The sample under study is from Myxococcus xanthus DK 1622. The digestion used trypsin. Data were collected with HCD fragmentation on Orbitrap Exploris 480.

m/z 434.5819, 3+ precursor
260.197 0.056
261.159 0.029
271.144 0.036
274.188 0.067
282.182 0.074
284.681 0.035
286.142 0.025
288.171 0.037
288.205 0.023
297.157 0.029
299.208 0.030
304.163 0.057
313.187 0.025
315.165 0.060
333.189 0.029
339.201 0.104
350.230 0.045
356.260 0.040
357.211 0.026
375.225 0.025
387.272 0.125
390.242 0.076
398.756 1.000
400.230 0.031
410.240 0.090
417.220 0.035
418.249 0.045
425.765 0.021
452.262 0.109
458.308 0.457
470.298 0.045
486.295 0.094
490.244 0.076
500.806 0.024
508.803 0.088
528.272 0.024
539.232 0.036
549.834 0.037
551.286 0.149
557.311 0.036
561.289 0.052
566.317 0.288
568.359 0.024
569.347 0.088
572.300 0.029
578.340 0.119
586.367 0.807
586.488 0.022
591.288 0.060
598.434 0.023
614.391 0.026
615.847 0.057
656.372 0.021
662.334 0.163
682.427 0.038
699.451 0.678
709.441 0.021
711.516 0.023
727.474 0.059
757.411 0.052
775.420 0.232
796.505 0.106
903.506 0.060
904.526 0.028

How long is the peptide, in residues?
A total of 12 residues.

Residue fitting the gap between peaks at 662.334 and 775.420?
Observed 113.086, residue mass 113.084, matched to leucine or isoleucine (L/I).

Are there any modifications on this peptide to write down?
The answer is no.

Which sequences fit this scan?
1) AVDLKLTADEVK - high, 99%

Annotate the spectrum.
b3 286.142; y3-H2O 357.211; y3 375.225; y8^2 452.262; y4 490.244; y9^2 508.803; y10-H2O^2 557.311; y5 561.289; y10^2 566.317; y11^2 615.847; y6 662.334; y7-H2O 757.411; y7 775.420; y8 903.506
Apparently also in the isolation window: APLQAIVR, 2+, precursor 434.27. Ions: y2 274.188; b3 282.182; y3 387.272; b4 410.240; y4 458.308; y5 586.367; y6 699.451; y7 796.505